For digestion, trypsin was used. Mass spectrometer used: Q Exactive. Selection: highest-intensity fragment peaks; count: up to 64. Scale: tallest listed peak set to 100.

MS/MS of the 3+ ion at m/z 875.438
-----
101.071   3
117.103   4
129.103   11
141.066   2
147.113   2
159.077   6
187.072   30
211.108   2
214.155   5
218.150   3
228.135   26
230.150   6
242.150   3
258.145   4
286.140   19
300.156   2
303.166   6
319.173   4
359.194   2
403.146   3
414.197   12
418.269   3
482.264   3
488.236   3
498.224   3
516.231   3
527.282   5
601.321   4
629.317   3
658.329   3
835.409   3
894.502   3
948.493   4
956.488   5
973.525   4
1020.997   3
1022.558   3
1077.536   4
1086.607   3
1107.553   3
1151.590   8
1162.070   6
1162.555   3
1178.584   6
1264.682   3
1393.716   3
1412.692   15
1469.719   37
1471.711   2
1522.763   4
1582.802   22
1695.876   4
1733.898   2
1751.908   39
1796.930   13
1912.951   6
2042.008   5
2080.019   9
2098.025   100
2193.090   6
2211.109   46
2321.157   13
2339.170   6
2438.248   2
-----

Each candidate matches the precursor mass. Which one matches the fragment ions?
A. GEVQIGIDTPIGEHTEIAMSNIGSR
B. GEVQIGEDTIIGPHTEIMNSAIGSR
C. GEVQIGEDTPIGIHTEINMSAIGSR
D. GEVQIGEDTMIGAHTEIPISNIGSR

B, which is GEVQIGEDTIIGPHTEIMNSAIGSR.

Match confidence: very high
Fragment annotation:
y20: 2098.025
y21: 2211.109
y14: 1469.719
b2: 187.072
internal-VQ: 228.135
y15: 1582.802
b3: 286.140
y13: 1412.692
y22-H2O: 2321.157
y17: 1796.930
b4: 414.197
y20-H2O: 2080.019
y11: 1178.584
y22: 2339.170
a2: 159.077
internal-QI-CO: 214.155
b5: 527.282
y18(2+): 956.488
y16: 1695.876
y3: 319.173
y10: 1077.536
a3: 258.145
y9: 948.493
internal-GEDT: 403.146
y8: 835.409
Imm-Q: 101.071
y19(2+): 1020.997
y12(2+): 658.329
internal-QI: 242.150
internal-IGE: 300.156
y23: 2438.248